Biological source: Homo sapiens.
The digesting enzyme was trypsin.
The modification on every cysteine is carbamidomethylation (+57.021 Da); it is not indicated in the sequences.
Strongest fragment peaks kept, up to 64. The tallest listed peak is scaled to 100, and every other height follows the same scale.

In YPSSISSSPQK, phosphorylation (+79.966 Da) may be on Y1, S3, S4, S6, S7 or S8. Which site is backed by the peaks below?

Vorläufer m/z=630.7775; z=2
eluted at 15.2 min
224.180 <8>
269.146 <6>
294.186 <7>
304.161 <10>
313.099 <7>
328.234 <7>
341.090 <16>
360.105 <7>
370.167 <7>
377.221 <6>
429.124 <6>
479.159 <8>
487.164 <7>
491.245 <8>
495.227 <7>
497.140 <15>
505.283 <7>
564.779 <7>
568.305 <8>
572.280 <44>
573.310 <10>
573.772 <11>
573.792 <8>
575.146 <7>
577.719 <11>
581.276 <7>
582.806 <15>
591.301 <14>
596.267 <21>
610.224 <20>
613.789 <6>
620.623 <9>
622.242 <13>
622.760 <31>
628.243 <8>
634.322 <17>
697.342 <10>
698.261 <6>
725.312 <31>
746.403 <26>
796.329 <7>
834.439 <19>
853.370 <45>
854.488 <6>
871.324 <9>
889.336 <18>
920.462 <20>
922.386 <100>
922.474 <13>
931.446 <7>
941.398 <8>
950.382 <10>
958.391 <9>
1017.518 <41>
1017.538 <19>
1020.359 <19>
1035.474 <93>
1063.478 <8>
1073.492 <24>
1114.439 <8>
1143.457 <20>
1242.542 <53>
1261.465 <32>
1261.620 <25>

Site assignment: Y1 (Y[Phospho]PSSISSSPQK). The observation of b2 at 341.090, y9 at 920.462 and y10 at 1017.518 is consistent with Y1 and inconsistent with S3. b2 at 341.090, y9 at 920.462 and y10 at 1017.518 can be explained by Y1 but not by S4. Y1, not S6, is consistent with y7 at 746.403, y9 at 920.462 and y10 at 1017.518.

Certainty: 99%
Matched peaks:
313.10: a2
341.09: b2
497.14: b4-H2O
610.22: b5-H2O
628.24: b5
746.40: y7
871.32: b8-H2O
889.34: b8
920.46: y9
1017.52: y10
1114.44: b10